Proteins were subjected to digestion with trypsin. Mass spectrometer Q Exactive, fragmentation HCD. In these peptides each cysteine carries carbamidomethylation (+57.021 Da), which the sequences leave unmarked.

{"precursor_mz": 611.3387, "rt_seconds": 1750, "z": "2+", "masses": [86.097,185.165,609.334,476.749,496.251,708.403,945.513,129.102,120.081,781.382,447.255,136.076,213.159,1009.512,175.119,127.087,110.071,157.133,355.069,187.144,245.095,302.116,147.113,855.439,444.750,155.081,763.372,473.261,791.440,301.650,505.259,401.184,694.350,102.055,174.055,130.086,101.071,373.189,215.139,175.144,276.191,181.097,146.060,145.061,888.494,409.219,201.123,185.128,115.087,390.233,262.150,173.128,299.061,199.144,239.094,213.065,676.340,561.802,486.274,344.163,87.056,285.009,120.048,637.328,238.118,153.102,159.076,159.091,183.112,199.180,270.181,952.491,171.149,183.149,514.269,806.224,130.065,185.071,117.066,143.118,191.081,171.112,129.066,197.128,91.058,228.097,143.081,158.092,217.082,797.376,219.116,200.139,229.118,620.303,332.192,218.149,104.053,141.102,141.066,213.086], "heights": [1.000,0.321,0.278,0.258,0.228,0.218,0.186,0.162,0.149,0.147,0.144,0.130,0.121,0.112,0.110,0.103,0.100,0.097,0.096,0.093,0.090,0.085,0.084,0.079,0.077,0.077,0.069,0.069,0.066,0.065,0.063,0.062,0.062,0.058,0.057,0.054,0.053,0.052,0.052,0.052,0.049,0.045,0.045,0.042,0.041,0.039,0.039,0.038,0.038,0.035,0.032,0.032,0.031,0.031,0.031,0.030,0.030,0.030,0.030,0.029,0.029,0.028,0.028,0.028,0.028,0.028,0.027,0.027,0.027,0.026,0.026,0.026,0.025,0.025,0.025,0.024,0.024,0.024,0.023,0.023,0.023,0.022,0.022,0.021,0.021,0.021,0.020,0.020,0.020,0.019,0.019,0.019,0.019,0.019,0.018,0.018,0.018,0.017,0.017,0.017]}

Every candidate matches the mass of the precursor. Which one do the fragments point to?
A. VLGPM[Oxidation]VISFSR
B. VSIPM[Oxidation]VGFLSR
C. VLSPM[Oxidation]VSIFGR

A
The number of matched b and y ions is 15 for A, 3 for B and 5 for C.

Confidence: secure
Peak assignments: 86.10: imm L/I | 185.17: a2+ | 609.33: y5+ | 476.75: y8++ | 496.25: y4+ | 708.40: y6+ | 945.51: y9-CH4SO+ | 120.08: imm F | 213.16: b2+ | 1009.51: y9+ | 175.12: y1+ | 127.09: int GP-CO | 245.10: int PM[Oxidation] | 302.12: int GPM[Oxidation] | 855.44: y7+ | 444.75: y8-CH4SO++ | 155.08: int GP | 473.26: y9-CH4SO++ | 791.44: y7-CH4SO+ | 505.26: y9++ | 401.18: int GPM[Oxidation]V | 888.49: y8-CH4SO+ | 409.22: y3+ | 201.12: int IS | 262.15: y2+ | 173.13: int IS-CO | 561.80: y10++ | 486.27: a5+ | 344.16: int PM[Oxidation]V | 183.11: int IS-H2O | 270.18: b3+ | 952.49: y8+ | 514.27: b5+ | 143.12: int LG-CO | 171.11: int LG | 158.09: y1-NH3+ | 104.05: imm M